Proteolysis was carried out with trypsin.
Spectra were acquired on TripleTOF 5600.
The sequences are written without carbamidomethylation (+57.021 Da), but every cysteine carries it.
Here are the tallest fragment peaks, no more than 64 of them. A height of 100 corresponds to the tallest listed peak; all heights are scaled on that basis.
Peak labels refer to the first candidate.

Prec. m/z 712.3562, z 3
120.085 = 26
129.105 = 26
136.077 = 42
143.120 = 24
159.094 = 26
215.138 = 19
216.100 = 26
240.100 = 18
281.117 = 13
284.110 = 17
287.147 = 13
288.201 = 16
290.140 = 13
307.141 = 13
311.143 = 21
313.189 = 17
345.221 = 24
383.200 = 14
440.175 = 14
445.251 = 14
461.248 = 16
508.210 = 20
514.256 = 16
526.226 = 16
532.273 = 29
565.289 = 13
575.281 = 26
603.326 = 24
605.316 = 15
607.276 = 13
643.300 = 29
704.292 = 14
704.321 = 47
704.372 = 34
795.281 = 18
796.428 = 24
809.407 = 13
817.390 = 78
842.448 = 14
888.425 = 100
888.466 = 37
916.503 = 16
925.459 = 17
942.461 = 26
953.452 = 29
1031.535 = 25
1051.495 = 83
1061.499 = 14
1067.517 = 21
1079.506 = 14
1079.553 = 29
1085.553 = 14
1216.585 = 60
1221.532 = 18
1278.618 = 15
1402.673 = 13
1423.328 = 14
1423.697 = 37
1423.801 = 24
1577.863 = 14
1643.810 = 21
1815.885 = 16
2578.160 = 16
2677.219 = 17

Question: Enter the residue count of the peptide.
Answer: Its length is 19 residues.

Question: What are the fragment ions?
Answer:
mz,ion
345.221,y3
575.281,y5
704.321,y6
817.390,y7
888.425,y8
1051.495,y9
1278.618,y11
796.428,y14(2+)
643.300,b6
240.100,b2-18
440.175,b4-17
526.226,b5-18
953.452,b9-18
1067.517,b10-17
136.077,imm(Y)

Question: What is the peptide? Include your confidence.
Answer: EQAQSVLTNLYALEDDLGR
ID confidence: 99%

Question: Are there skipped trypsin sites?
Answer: The peptide contains none.

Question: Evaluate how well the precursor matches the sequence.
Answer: Calculated m/z: 712.3587; error: -3.5 ppm.